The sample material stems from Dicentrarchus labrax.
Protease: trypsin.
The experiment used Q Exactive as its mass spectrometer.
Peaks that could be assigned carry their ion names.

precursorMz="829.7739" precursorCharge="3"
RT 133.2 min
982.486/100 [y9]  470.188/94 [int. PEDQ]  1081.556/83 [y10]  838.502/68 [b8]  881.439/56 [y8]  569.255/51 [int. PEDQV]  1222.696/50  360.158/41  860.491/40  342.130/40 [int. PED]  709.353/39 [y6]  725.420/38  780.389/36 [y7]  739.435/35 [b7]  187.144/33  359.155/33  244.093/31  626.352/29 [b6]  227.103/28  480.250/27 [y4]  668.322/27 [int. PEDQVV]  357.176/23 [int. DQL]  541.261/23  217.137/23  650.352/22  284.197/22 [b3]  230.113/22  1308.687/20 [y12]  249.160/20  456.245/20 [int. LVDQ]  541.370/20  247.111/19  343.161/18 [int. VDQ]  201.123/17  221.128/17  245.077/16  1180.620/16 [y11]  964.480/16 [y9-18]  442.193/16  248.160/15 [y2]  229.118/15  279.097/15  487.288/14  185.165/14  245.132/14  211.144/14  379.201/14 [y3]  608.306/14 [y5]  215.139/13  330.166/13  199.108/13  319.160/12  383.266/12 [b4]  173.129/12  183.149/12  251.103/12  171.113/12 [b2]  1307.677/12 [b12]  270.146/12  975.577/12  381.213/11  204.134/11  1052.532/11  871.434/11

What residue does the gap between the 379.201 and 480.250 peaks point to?
The two peaks differ by 101.049; this matches threonine (T), residue mass 101.048.

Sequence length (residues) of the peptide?
It has 23 residues.

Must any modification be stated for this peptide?
No modifications to list.

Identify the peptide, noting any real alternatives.
IGLVDQLVPEDQVVTTATQTMTK
Certainty: secure, 99%

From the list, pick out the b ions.
b2, b3, b4, b6, b7, b8 and b12.